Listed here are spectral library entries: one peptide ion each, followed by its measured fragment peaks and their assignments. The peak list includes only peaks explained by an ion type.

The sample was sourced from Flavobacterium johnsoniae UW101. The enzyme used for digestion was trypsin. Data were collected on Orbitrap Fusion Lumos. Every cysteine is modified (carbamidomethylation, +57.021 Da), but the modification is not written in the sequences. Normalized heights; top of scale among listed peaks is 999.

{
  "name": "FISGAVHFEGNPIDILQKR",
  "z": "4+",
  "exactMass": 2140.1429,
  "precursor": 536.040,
  "mass_to_charge": [175.118, 201.122, 216.097, 229.117, 233.164, 261.159, 285.133, 286.186, 303.212, 326.170, 329.223, 386.736, 431.271, 491.804, 522.948, 527.326, 544.354, 657.437, 715.391, 754.452, 755.441, 772.463, 783.917, 885.545, 982.599, 1282.701],
  "y": [89, 39, 45, 26, 658, 72, 44, 22, 28, 123, 30, 27, 112, 143, 23, 20, 228, 270, 21, 41, 47, 999, 63, 94, 99, 23],
  "label": ["y1", "internal IS", "internal SGA", "internal ID", "a2", "b2", "internal HF", "y2-NH3", "y2", "internal PID", "y5++", "y6++", "y3", "y8++", "y13+++", "y4-NH3", "y4", "y5", "y12++", "y6-H2O", "y6-NH3", "y6", "y13++", "y7", "y8", "y11"]
}
Confidence: confident

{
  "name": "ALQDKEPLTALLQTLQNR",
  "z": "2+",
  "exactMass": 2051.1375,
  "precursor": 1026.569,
  "mass_to_charge": [157.132, 175.117, 185.128, 313.185, 383.228, 417.218, 428.212, 496.310, 530.302, 631.348, 667.340, 685.347, 759.405, 872.487, 873.487, 985.572, 1056.611, 1157.653, 1270.737, 1350.769, 1367.792, 1739.945],
  "y": [76, 53, 57, 44, 45, 46, 63, 48, 45, 57, 68, 188, 45, 55, 63, 77, 102, 117, 42, 64, 999, 44],
  "label": ["a2", "y1", "b2", "b3", "internal PLTA", "y3", "b4", "internal PLTAL", "y4", "y5", "b6-H2O", "b6", "y6", "y7", "b16-H2O++", "y8", "y9", "y10", "y11", "y12-NH3", "y12", "y15"]
}
Confidence: confident

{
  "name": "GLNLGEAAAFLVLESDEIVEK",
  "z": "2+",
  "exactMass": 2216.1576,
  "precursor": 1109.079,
  "mass_to_charge": [171.112, 200.138, 213.159, 228.133, 243.133, 258.107, 258.144, 276.154, 285.155, 290.149, 332.108, 332.195, 342.201, 358.159, 370.244, 375.222, 398.238, 403.233, 431.264, 445.191, 461.150, 488.306, 567.276, 617.348, 638.313, 709.351, 732.375, 780.387, 819.406, 948.447, 1061.531, 1160.598, 1273.681, 1420.749, 1491.784, 1562.822, 1633.857],
  "y": [341, 327, 150, 446, 184, 159, 327, 338, 999, 133, 308, 246, 126, 164, 121, 532, 161, 198, 214, 409, 226, 361, 126, 410, 274, 255, 232, 140, 579, 455, 739, 522, 408, 381, 340, 228, 142],
  "label": ["b2", "internal LN-CO", "internal LV", "internal LN", "internal LE", "internal GEA", "y2-H2O", "y2", "b3", "internal AAF", "internal ESD", "internal AFL", "internal VLE", "internal DEI", "a4", "y3", "b4", "internal AAFL", "internal AFLV", "internal LESD", "internal ESDE", "y4", "b6-NH3", "y5", "b7-NH3", "b8-NH3", "y6", "b9-NH3", "y7", "y8", "y9", "y10", "y11", "y12", "y13", "y14", "y15"]
}
Confidence: confident

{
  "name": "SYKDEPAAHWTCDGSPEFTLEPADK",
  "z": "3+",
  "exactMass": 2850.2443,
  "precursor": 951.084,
  "mass_to_charge": [159.091, 169.096, 199.107, 209.091, 223.107, 227.102, 240.134, 244.128, 245.112, 251.101, 262.138, 284.123, 292.164, 296.149, 324.144, 333.175, 373.170, 374.169, 377.191, 412.217, 430.227, 475.217, 476.212, 491.247, 494.221, 541.259, 559.268, 563.268, 593.264, 605.250, 623.263, 664.316, 672.352, 717.340, 773.397, 862.386, 920.464, 971.451, 999.444, 1049.505, 1146.556, 1185.518],
  "y": [114, 62, 108, 34, 433, 191, 33, 94, 34, 37, 266, 216, 49, 45, 92, 109, 46, 132, 71, 67, 999, 80, 69, 37, 132, 159, 90, 49, 37, 34, 96, 50, 56, 79, 107, 89, 115, 51, 78, 36, 147, 38],
  "label": ["immonium W", "internal PA", "internal EP-CO", "internal EP-H2O", "a2", "internal EP", "internal PAA", "y2-H2O", "y2-NH3", "b2", "y2", "internal PAD", "internal YK", "internal HW-CO", "internal HW", "y3", "internal KDE", "internal PEF", "internal PAAH", "y4-H2O", "y4", "internal PEFT", "b4-H2O", "internal EFTL", "b4", "y5-H2O", "y5", "internal PAAHW", "b10++", "b5-H2O", "b5", "internal PAAHWT", "y6", "internal PEFTLE", "y7", "b8", "y8", "a9", "b9", "y9", "y10", "b10"]
}
Confidence: confident